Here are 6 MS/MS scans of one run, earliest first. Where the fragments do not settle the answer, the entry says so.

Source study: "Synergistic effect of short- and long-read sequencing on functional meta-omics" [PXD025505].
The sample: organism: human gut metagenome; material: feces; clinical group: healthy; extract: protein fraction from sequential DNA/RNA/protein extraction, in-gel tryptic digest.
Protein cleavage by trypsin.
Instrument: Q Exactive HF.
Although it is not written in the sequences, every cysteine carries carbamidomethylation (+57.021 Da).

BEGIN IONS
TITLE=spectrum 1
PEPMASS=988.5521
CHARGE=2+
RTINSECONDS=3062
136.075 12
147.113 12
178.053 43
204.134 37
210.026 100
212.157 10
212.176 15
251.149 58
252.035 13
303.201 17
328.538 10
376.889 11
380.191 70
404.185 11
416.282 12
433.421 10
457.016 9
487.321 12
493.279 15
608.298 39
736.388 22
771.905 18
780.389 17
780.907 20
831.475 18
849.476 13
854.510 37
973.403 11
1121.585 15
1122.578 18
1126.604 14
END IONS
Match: LHEIDKLNGTPAAQALVGK via the M+1 peak
Certainty: high, 98%
Peaks accounted for: 147.113: y1; 204.134: y2; 251.149: b2; 303.201: y3; 380.191: b3; 416.282: y4; 487.321: y5; 493.279: b4; 608.298: b5; 736.388: b6; 771.905: b15-NH3++; 831.475: b7-H2O; 849.476: b7; 854.510: y9; 1121.585: b10; 1126.604: y12

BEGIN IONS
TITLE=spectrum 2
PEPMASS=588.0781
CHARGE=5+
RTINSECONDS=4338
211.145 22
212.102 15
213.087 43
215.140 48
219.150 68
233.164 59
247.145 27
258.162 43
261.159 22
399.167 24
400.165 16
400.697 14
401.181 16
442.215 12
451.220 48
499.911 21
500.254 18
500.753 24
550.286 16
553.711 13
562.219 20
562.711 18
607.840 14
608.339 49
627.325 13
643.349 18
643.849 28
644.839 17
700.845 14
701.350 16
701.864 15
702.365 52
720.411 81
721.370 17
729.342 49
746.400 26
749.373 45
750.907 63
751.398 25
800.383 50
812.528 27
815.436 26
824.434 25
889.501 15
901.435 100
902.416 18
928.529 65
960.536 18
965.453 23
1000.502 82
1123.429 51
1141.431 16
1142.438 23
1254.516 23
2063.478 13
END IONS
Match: SGSFYHTCGGSLIAPDWVVTAGHCISR via the M+1 peak
Certainty: fairly high, 90%
Peaks accounted for: 399.167: internal PDW; 400.697: y7++; 401.181: internal DWV; 442.215: y8-H2O++; 451.220: y8++; 499.911: y13+++; 500.254: internal DWVV; 500.753: y9++; 550.286: y10++; 562.219: b11-H2O++; 700.845: y12++; 701.350: y12++ iso1; 729.342: y6; 749.373: y13++; 800.383: y7; 901.435: y8; 1000.502: y9; 1123.429: b11-H2O; 1141.431: b11; 1142.438: b11 iso1; 1254.516: b12

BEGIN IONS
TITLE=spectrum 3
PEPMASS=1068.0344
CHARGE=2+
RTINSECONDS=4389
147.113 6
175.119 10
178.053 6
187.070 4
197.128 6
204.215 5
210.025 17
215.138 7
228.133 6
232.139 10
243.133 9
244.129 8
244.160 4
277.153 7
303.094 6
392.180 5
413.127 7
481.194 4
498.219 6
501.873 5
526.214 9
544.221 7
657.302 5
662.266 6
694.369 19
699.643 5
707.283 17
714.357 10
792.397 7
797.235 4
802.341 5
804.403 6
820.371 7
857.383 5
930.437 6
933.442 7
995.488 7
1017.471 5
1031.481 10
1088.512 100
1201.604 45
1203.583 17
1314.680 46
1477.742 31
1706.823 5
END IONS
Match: IEGEDLYLIGTSEHTMIGR via the M+1 peak
Certainty: high, 99%
Peaks accounted for: 175.119: y1; 187.070: internal EG; 215.138: a2; 232.139: y2; 243.133: b2; 277.153: internal LY; 392.180: internal DLY; 526.214: b5-H2O; 544.221: b5; 657.302: b6; 820.371: b7; 930.437: y8; 933.442: b8; 1031.481: y9; 1088.512: y10; 1201.604: y11; 1314.680: y12; 1477.742: y13

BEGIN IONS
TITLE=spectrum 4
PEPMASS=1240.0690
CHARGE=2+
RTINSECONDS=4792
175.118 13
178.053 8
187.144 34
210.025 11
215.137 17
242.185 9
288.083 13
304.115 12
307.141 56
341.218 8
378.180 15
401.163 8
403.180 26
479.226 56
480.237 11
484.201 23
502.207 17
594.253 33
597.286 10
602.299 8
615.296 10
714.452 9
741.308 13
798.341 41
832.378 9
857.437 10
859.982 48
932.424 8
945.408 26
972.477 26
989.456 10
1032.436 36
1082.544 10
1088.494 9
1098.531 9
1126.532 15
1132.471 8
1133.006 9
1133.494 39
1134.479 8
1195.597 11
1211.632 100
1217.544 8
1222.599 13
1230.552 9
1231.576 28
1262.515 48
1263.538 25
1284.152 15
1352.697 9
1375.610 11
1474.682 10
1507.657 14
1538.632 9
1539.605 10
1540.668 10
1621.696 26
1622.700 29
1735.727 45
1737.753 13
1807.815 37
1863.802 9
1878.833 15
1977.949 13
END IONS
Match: TIDGDLKNDMIETSFGFDTACK via the M+1 peak
Certainty: high, 99%
Peaks accounted for: 187.144: a2; 215.137: b2; 242.185: internal LK; 288.083: internal DGD; 307.141: y2; 378.180: y3; 401.163: internal IDGD; 479.226: y4; 484.201: b5-H2O; 502.207: b5; 594.253: y5; 597.286: b6-H2O; 615.296: b6; 798.341: y7; 832.378: b15-NH3++; 857.437: b8; 932.424: y16++; 945.408: y8; 972.477: b9; 1032.436: y9; 1133.494: y10; 1230.552: prec-H2O++; 1262.515: y11; 1375.610: y12; 1621.696: y14; 1622.700: y14 iso1; 1735.727: y15; 1863.802: y16

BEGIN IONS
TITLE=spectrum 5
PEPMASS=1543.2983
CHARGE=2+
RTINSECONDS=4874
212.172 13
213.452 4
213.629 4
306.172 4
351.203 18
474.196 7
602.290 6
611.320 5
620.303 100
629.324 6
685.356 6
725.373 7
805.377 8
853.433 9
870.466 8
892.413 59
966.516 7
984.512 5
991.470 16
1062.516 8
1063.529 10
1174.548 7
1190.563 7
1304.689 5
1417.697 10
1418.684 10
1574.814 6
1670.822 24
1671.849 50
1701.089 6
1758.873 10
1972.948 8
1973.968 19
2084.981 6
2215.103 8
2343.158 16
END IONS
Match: LNTTQALGALQSQSPGVN(deam)IQAVSGQPGDGFK via the M+1 peak
Certainty: medium, 75%
Lower-ranked matches: LNTTQALGALQSQ(deam)SPGVNIQAVSGQPGDGFK via the M+1 peak (very low, 5%)
Peaks accounted for (top candidate): 351.203: y3; 474.196: internal PGDGF; 602.290: y6-H2O; 611.320: b6-H2O; 620.303: y6; 629.324: b6; 725.373: b7-NH3; 805.377: y8; 853.433: b9-NH3; 870.466: b9; 892.413: y9; 966.516: b10-NH3; 991.470: y10; 1062.516: y11; 1063.529: y11 iso1; 1190.563: y12; 1418.684: y14; 1671.849: y17; 1758.873: y18; 1973.968: y20; 2084.981: y21-NH3; 2215.103: y22; 2343.158: y24

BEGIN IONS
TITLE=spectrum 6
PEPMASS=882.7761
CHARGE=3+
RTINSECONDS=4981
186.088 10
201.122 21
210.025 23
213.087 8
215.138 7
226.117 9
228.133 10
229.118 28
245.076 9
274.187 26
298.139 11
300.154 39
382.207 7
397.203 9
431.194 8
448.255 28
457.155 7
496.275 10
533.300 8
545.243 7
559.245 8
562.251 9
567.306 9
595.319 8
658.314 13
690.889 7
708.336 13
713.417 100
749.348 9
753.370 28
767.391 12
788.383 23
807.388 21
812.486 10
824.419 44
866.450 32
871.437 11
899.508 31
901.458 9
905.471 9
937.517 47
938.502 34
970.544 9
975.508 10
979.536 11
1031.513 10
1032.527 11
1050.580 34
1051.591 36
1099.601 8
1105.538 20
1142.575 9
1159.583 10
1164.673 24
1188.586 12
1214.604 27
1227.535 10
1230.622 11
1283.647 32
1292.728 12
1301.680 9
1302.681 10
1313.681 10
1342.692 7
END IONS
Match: DIAMQVAAANPSYVDEASVPAEVVAK via the M+1 peak
Certainty: fairly high, 90%
Lower-ranked matches: DIAMQVAAAN(deam)PSYVDEASVPAEVVAK (very low, 5%)
Peaks accounted for (top candidate): 201.122: a2; 229.118: b2; 298.139: internal PAE; 300.154: b3; 397.203: internal VPAE; 431.194: b4; 496.275: internal PAEVV; 559.245: b5; 562.251: internal PSYVD; 658.314: b6; 713.417: y7; 812.486: y8; 871.437: b9; 899.508: y9; 970.544: y10; 1099.601: y11; 1214.604: y12; 1313.681: y13